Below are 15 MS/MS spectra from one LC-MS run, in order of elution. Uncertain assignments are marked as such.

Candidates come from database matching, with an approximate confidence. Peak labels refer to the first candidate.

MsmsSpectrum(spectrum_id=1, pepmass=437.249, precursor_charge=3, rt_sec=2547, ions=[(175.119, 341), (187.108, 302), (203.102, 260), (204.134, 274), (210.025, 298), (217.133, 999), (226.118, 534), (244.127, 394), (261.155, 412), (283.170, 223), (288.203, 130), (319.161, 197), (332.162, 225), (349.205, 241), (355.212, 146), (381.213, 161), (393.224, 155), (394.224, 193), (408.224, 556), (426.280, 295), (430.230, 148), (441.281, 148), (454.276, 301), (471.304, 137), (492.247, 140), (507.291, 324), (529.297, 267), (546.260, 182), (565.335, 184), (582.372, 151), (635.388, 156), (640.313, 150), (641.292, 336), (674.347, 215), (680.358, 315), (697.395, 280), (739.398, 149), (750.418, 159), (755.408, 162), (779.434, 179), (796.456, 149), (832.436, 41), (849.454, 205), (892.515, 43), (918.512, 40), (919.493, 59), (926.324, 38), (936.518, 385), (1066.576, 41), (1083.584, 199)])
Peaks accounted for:
261.155,y2
408.224,y3
507.291,y4
635.388,y5
750.418,y6
936.518,y8
1083.584,y9
674.347,b6
244.127,y2-NH3
918.512,y8-H2O
919.493,y8-NH3
355.212,b3-H2O
332.162,int PFS
430.230,int SVDK
Peptide: KPFSVDKVFNK as its M+1 isotope
Chance of being right: 99%
Formula: C62H97N15O16
Theoretical neutral mass: 1307.7238 Da
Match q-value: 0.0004
Neutral mass: 1308.725 Da (M+1 peak)

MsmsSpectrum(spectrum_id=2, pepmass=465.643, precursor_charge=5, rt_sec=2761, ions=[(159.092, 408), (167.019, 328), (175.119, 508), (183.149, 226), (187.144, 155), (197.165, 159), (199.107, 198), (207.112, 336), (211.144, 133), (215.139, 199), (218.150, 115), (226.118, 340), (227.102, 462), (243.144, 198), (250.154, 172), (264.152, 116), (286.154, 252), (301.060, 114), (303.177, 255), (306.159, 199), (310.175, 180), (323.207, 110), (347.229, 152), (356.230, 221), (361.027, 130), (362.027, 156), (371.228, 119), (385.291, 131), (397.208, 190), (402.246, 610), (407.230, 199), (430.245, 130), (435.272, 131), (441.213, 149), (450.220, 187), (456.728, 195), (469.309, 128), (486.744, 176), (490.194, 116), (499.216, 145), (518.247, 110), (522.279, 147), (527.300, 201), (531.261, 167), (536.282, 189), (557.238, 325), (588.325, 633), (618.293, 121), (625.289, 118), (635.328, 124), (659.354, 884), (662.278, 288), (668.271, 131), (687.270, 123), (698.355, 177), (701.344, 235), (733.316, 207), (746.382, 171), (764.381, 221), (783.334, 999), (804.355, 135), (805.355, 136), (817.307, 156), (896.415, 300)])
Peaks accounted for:
310.175,y2
397.208,y3
199.107,y3++
557.238,y4
783.334,y6
896.415,y7
371.228,b3
531.261,b4
618.293,b5
746.382,b6
486.744,b8++
536.282,b9++
668.271,y5-H2O
356.230,int LNK
469.309,int LNKL
490.194,int IEC(cam)S
Peptide: KIEC(cam)SKPEVLNKLPEC(cam)SYK as its M+2 isotope
Chance of being right: 90%
Competing matches: KIEC(cam)SKPEVLN(deam)KLPEC(cam)SYK as its M+1 isotope (5%)
Formula: C101H168N26O32S2
Theoretical neutral mass: 2321.1759 Da
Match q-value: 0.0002
Neutral mass: 2323.179 Da (M+2 peak)

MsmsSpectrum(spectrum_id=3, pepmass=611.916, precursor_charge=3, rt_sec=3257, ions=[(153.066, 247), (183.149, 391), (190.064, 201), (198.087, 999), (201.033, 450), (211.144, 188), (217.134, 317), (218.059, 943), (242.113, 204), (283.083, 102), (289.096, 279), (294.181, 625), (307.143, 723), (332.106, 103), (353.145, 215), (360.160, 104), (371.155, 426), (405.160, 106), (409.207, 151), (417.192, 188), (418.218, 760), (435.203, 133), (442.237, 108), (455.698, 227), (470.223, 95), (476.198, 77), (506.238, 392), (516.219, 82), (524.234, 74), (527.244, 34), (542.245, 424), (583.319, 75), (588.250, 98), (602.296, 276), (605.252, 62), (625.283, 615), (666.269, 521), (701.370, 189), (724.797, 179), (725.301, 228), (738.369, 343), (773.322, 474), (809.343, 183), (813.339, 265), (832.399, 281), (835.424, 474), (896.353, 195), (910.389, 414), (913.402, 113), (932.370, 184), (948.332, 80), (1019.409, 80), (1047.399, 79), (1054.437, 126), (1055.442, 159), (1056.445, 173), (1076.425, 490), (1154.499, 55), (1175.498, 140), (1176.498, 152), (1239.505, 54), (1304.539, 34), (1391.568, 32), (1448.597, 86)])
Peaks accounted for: nothing assigned
Peptide: not identified
Neutral mass: 1832.726 Da

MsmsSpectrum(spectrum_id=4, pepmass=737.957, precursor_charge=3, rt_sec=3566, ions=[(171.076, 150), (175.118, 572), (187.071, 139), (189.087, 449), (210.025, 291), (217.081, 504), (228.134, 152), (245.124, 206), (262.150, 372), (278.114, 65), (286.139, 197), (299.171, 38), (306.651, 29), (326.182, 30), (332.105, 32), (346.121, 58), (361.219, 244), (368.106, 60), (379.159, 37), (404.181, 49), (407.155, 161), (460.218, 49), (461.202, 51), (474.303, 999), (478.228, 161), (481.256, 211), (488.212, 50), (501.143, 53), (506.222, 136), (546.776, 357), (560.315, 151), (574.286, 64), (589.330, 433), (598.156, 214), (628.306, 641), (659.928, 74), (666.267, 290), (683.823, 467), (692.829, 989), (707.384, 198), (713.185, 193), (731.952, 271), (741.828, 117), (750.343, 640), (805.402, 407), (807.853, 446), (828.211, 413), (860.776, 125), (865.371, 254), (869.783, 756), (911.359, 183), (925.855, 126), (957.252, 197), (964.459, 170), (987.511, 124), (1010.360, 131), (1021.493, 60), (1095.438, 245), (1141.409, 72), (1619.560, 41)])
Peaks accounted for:
175.118,y1
262.150,y2
361.219,y3
474.303,y4
589.330,y5
805.402,y7
481.256,y8++
546.776,y9++
628.306,y10++
692.829,y11++
750.343,y12++
807.853,y13++
865.371,y14++
217.081,b2
368.106,b3
598.156,b5
713.185,b6
828.211,b7
957.252,b8
869.783,b14++
245.124,y2-NH3
683.823,y11-H2O++
741.828,y12-NH3++
860.776,b14-H2O++
1010.360,b17-H2O++
189.087,a2
731.952,p-H2O+++
488.212,int RSED
Peptide: SEEDDDDEYMRSEDIVSR with a sodium ion in place of a proton (+21.982 Da) (unlocalised)
Chance of being right: 90%
Neutral mass: 2210.849 Da

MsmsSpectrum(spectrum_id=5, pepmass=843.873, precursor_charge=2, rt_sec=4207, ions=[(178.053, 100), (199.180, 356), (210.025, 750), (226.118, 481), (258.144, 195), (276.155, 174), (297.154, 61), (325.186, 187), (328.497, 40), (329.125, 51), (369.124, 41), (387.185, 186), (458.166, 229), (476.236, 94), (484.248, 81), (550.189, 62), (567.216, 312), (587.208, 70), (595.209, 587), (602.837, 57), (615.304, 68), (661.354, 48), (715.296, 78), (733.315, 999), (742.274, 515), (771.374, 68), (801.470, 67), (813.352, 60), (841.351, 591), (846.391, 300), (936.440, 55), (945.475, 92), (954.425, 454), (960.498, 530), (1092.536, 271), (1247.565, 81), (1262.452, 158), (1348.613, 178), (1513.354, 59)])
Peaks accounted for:
276.155,y2
476.236,y4
733.315,y6
846.391,y7
945.475,y8
1092.536,y9
615.304,y10++
595.209,b5
742.274,b6
841.351,b7
954.425,b8
258.144,y2-H2O
387.185,y3-H2O
715.296,y6-H2O
567.216,a5
813.352,a7
329.125,int PC(cam)A
458.166,int PC(cam)AE
587.208,int PC(cam)AEE
Peptide: (fo)-DEQGHFVLPC(cam)AEEK
Chance of being right: 80%
Competing matches: anything else (20%)
Neutral mass: 1685.731 Da

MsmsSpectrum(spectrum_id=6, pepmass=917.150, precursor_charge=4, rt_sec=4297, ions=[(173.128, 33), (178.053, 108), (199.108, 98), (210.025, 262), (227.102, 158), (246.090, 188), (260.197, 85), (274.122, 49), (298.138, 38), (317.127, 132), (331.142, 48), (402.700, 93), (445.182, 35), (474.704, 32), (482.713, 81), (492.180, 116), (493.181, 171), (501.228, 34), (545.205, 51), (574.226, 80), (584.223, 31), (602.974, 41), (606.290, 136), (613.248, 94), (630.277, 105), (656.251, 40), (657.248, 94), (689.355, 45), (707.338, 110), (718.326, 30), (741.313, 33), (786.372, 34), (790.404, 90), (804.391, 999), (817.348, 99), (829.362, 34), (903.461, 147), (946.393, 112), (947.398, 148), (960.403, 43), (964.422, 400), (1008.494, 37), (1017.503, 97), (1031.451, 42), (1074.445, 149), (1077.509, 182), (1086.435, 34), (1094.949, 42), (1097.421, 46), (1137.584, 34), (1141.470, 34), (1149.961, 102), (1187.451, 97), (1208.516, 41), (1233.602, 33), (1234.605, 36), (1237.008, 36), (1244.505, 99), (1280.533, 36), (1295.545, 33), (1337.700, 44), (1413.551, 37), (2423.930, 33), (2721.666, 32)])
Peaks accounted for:
260.197,y2
606.290,y5
707.338,y6
804.391,y7
402.700,y7++
964.422,y8
482.713,y8++
1077.509,y9
1233.602,y11
1244.505,b23++
786.372,y7-H2O
947.398,y8-NH3
298.138,int PEA
545.205,int PTGC(cam)E
1234.605,y11 isotope
Peptide: GTEQEKEEQPEAGGC(cam)THASEQM(ox)GVLC(cam)PTGC(cam)ELK as its M+2 isotope
Chance of being right: 65%
Competing matches: GTEQEKEEQPEAGGC(cam)TH(ox)ASEQMGVLC(cam)PTGC(cam)ELK as its M+2 isotope (15%); GTEQEKEEQP(ox)EAGGC(cam)THASEQMGVLC(cam)PTGC(cam)ELK as its M+2 isotope (10%)
Neutral mass: 3664.571 Da (M+2 peak)

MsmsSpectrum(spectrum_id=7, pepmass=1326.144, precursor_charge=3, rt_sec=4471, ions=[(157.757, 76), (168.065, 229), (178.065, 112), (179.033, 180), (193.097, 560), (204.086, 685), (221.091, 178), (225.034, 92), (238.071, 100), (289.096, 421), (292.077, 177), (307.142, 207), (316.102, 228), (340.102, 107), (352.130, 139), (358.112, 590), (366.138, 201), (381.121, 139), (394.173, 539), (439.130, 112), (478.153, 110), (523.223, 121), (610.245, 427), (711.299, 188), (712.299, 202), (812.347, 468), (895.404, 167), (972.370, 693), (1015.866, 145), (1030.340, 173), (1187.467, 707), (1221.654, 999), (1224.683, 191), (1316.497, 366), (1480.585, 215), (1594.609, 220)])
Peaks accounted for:
307.142,y2
394.173,y3
523.223,y4
610.245,y5
711.299,y6
812.347,y7
972.370,y8
1187.467,y10
1316.497,y11
1594.609,y13
221.091,b2
352.130,b3
193.097,a2
289.096,int C(cam)Q
292.077,int MC(cam)
439.130,int C(cam)DY
712.299,y6 isotope
Peptide: GYMC(cam)QC(cam)DYDC(cam)LTHNEC(cam)C(cam)IDYESQC(cam)TTSESC(cam)K as its M+2 isotope
Chance of being right: 80%
Competing matches: GYMC(cam)QC(cam)DYDC(cam)LTHN(deam)EC(cam)C(cam)IDYESQC(cam)TTSESC(cam)K as its M+1 isotope (10%); anything else (10%)
Neutral mass: 3975.410 Da (M+2 peak)

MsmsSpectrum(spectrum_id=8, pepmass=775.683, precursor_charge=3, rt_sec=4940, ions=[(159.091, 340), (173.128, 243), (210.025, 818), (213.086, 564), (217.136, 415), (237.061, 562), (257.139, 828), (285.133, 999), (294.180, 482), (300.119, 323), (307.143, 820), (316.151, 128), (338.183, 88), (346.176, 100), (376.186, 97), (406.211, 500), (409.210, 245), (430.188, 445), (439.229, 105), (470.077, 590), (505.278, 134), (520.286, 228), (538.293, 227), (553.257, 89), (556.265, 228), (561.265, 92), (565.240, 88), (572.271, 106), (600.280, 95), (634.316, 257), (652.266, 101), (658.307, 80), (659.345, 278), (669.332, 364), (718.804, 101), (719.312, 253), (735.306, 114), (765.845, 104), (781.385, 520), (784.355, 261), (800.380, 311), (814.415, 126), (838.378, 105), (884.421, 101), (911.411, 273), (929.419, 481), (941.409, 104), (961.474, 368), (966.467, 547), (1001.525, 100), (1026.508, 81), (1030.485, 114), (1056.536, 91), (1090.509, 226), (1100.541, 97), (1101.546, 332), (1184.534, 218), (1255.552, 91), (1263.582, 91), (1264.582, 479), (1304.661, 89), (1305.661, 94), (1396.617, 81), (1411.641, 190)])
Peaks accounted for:
307.143,y2
406.211,y3
505.278,y4
634.316,y5
781.385,y6
966.467,y8
1184.534,y10
1396.617,y12
338.183,b3
439.229,b4
538.293,b5
669.332,b6
800.380,b7
929.419,b8
520.286,b5-H2O
911.411,b8-H2O
173.128,a2
300.119,int PDS
376.186,int FEV
Peptide: ISHTVMMEPDSMGQFEVVC(cam)K
Chance of being right: 99%
Formula: C98H157N25O32S4
Theoretical neutral mass: 2324.0309 Da
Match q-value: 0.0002
Neutral mass: 2324.027 Da

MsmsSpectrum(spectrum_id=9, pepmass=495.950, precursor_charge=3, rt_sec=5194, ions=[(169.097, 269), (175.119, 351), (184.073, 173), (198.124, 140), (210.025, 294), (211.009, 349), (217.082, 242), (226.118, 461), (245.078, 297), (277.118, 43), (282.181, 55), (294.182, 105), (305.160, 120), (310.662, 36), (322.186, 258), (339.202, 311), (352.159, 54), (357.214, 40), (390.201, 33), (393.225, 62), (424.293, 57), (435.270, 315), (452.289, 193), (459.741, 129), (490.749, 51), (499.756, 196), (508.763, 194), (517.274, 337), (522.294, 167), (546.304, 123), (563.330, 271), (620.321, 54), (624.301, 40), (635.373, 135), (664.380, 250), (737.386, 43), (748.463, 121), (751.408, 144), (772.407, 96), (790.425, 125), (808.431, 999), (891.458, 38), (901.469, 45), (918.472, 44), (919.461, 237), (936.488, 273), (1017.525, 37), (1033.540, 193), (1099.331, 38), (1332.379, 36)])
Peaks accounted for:
175.119,y1
322.186,y2
435.270,y3
563.330,y4
664.380,y5
751.408,y6
808.431,y7
936.488,y8
1033.540,y9
517.274,y9++
452.289,b5
305.160,y2-NH3
546.304,y4-NH3
790.425,y7-H2O
918.472,y8-H2O
919.461,y8-NH3
459.741,y8-H2O++
508.763,y9-NH3++
424.293,a5
169.097,int PA
198.124,int PQ-CO
226.118,int PQ
282.181,int IPA
339.202,int GIPA
Peptide: LGIPAPQGSTQLFR as its M+1 isotope
Chance of being right: 90%
Formula: C67H109N19O19
Theoretical neutral mass: 1483.8147 Da
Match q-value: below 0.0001
Neutral mass: 1484.828 Da (M+1 peak)

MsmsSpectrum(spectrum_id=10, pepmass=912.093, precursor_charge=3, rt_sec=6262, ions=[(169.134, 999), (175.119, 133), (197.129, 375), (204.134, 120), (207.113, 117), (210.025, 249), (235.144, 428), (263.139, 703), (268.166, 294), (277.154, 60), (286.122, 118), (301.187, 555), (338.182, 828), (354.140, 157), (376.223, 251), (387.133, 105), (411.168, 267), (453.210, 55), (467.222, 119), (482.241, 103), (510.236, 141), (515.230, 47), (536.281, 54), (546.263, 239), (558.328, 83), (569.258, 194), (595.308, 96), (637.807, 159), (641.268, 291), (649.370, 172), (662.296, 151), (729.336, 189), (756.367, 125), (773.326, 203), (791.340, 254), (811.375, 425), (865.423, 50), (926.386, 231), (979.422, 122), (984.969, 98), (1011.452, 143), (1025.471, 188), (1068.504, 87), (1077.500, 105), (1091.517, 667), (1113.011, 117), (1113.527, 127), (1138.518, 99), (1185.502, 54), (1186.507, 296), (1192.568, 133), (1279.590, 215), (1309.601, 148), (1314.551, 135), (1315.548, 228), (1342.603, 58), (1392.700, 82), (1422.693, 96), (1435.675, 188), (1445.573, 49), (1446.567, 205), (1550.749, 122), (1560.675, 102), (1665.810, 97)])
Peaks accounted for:
204.134,y2
301.187,y3
558.328,y5
865.423,y7
1091.517,y9
546.263,y9++
1192.568,y10
1279.590,y11
1392.700,y12
1550.749,y14
1077.500,y19++
1113.011,y20++
411.168,b4
510.236,b5
1025.471,y18-NH3++
1068.504,y19-H2O++
286.122,a3
482.241,a5
268.166,int GIP
387.133,int PEC(cam)
662.296,int PEC(cam)FK
791.340,int PEC(cam)FKE
Peptide: C(pyrocam)GIPVASQC(cam)IDGTLSTPEC(cam)FKEPGK
Chance of being right: 70%
Competing matches: anything else (30%)
Neutral mass: 2733.257 Da

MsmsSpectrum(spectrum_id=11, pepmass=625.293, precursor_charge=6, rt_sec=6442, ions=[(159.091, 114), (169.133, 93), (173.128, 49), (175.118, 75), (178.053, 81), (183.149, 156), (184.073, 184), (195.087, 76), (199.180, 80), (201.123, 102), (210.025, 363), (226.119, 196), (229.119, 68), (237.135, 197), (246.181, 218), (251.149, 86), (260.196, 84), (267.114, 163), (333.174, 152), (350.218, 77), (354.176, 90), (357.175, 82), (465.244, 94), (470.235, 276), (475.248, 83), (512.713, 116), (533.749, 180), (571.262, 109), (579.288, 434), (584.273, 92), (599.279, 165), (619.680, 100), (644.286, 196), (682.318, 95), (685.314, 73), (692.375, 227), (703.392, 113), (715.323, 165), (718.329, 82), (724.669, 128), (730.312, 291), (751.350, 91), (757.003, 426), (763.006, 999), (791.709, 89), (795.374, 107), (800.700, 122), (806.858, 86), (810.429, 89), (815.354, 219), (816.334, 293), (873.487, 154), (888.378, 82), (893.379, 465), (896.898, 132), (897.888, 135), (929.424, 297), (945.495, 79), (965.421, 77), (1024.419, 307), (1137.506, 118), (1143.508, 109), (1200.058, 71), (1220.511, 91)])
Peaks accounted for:
333.174,y3
470.235,y4
599.279,y5
730.312,y6
893.379,y7
1024.419,y8
512.713,y8++
1137.506,y9
816.334,b6
929.424,b7
533.749,b8++
584.273,b9++
715.323,b11++
815.354,b13++
896.898,b14++
965.421,b15++
1143.508,b18++
1200.058,b19++
806.858,b13-NH3++
888.378,b14-NH3++
357.175,int LQD
Peptide: C(cam)LRPC(cam)EIHTFDAEYHLQDLPLIMYMEHGEK as its M+1 isotope
Chance of being right: 98%
Formula: C165H249N43O49S4
Theoretical neutral mass: 3744.7197 Da
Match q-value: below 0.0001
Neutral mass: 3745.714 Da (M+1 peak)

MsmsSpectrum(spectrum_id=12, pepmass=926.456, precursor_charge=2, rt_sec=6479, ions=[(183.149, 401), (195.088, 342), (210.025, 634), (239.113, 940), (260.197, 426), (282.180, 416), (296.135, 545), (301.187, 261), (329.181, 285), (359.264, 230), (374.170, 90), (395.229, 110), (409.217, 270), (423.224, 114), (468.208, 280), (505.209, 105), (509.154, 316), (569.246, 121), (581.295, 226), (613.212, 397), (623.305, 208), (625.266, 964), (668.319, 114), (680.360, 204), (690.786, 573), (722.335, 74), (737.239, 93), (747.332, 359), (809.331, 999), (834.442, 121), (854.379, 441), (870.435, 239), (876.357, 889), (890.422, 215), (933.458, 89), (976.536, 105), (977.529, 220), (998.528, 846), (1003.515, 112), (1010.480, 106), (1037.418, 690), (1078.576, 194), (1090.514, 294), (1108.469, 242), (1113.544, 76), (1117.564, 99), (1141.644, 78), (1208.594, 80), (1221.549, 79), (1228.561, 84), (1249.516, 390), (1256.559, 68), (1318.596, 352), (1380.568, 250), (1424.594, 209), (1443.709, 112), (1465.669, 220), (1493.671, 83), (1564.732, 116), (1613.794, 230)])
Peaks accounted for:
260.197,y2
359.264,y3
998.528,y8
1113.544,y9
1443.709,y12
1613.794,y14
239.113,b2
296.135,b3
409.217,b4
569.246,b5
668.319,b6
854.379,b8
1249.516,b11
625.266,b11++
1380.568,b12
690.786,b12++
1493.671,b13
747.332,b13++
195.088,int HG
Peptide: THGIC(cam)VADPFEMIVLK with a sodium ion in place of a proton (+21.982 Da); the site is not settled
Chance of being right: 90%
Neutral mass: 1850.897 Da

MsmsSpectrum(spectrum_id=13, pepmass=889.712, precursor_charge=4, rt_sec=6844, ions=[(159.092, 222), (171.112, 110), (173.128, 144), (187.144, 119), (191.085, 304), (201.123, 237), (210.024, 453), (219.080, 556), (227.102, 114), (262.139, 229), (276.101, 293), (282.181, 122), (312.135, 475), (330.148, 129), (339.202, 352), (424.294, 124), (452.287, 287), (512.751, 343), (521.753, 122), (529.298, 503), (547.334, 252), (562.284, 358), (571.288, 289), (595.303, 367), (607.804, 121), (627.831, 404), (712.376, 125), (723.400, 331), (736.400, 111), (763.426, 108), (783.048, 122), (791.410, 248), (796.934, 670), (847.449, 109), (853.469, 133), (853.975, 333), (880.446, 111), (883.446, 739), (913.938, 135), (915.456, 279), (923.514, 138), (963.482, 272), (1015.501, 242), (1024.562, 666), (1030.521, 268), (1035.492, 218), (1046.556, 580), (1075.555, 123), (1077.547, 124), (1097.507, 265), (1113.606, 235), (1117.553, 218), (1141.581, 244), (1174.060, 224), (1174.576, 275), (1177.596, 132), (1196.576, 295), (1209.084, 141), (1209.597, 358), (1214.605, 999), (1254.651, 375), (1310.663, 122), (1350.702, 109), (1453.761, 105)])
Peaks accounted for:
262.139,y2
595.303,y5
723.400,y6
923.514,y8
1024.562,y9
219.080,b2
276.101,b3
1209.084,b22++
1015.501,b10-CH4SO
191.085,a2
Peptide: M(ox)AGLGLYGHYVRPHVGTYLDEAITSIKGYLDK as its M+2 isotope
Chance of being right: 90%
Formula: C162H249N41O47S
Theoretical neutral mass: 3552.8075 Da
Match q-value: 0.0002
Neutral mass: 3554.819 Da (M+2 peak)

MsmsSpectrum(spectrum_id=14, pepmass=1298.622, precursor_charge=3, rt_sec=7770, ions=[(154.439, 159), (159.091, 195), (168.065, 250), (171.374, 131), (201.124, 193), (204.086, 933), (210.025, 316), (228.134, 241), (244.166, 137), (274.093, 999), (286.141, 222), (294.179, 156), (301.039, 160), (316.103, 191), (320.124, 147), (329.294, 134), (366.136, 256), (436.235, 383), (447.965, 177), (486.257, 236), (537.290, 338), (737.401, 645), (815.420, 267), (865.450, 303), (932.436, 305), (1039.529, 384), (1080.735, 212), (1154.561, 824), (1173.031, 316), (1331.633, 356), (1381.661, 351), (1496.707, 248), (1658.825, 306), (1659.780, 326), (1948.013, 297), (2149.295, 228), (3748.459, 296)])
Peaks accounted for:
436.235,y4
537.290,y5
737.401,y7
865.450,y9
1039.529,y11
1154.561,y12
1381.661,y15
286.141,b3
486.257,b5
932.436,b10
228.134,int GGI
Peptide: N(deam)GLVTSGTNSLQC(cam)SPLTFENIYNGGIDSSGASLTSTTK as its M+1 isotope
Chance of being right: 70%
Competing matches: NGLVTSGTNSLQC(cam)SPLTFENIYN(deam)GGIDSSGASLTSTTK as its M+1 isotope (20%)
Neutral mass: 3892.844 Da (M+1 peak)

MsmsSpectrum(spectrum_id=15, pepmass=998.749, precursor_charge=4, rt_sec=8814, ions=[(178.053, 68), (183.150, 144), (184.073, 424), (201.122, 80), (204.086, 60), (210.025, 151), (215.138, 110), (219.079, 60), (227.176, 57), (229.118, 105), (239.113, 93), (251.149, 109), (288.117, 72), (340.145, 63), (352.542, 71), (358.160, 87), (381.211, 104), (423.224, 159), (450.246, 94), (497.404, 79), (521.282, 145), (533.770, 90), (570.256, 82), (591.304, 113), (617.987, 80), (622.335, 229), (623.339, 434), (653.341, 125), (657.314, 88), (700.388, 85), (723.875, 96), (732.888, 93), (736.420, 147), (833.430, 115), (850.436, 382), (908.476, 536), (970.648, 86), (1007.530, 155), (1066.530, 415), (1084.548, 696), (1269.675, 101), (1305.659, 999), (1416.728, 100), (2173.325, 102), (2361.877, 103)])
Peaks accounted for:
423.224,y3
623.339,y5
736.420,y6
908.476,y8
1007.530,y9
1305.659,y12
653.341,y12++
251.149,b2
450.246,b4
521.282,b5
622.335,b6
850.436,b8
1084.548,b10
591.304,b11++
1416.728,y13-NH3
833.430,b8-NH3
1066.530,b10-H2O
533.770,b10-H2O++
732.888,b14-H2O++
201.122,int SL
215.138,int TI
219.079,int MS
229.118,int ID
288.117,int TAD
358.160,int EID
Peptide: HIAQATIDFSPLTSLTADVEIDMSQPSNVGDISLFEK as its M+2 isotope
Chance of being right: 85%
Competing matches: anything else (15%)
Formula: C175H277N43O61S
Theoretical neutral mass: 3988.9616 Da
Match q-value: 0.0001
Neutral mass: 3990.967 Da (M+2 peak)

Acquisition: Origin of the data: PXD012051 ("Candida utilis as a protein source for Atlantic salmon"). The sample material stems from Salmo salar. Experimental condition: material: blood plasma. Proteins were subjected to digestion with trypsin. Instrument of acquisition: Q Exactive.